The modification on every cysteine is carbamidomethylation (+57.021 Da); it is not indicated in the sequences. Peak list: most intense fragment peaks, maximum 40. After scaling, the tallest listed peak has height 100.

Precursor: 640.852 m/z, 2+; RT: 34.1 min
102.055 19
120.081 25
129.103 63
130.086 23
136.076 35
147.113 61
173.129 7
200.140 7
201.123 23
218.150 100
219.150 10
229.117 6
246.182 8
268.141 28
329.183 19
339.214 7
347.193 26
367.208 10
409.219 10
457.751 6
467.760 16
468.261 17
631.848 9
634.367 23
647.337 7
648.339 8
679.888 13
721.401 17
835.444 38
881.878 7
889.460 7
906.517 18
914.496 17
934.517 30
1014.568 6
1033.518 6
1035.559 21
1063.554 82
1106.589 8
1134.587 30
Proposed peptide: [-17.0265]-QRVPGISNVEAK [99%]
Elemental formula: C55H93N17O18
Backbone bonds with an ion: 8 of 11
Source protein: Slr5023 protein (slr5023, Q6ZEV7)
Position in protein: 240-251
Neutral mass: 1279.689 Da
Fragment ions: imm E = 102.055; y1-18 = 129.103; y1-17 = 130.086; y1 = 147.113; y2-18 = 200.140; y2-17 = 201.123; y2 = 218.150; internal-VE = 229.117; b2 = 268.141; y3-18 = 329.183; a3 = 339.214; y3 = 347.193; b3 = 367.208; y9^2+ = 457.751; b9^2+ = 467.760; b9^2+ iso1 = 468.261; precursor-18^2+ = 631.848; b6 = 634.367; y6 = 647.337; b7 = 721.401; b8 = 835.444; a9 = 906.517; y9 = 914.496; b9 = 934.517; a10 = 1035.559; b10 = 1063.554; a11 = 1106.589; b11 = 1134.587

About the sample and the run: The analysed material came from Synechocystis sp. PCC 6803 substr. GT-I. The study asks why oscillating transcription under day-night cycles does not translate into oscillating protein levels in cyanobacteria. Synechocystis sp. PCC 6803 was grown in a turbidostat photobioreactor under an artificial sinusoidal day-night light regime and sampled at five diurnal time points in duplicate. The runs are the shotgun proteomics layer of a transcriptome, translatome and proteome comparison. Recorded for this sample: strain: PCC 6803 substrain GT-I; material: cells; medium: BG-11; setting: turbidostat photobioreactor, artificial day-night light regime, 7% CO2. Proteins were subjected to digestion with trypsin. MS/MS on Q Exactive HF, fragmentation by HCD.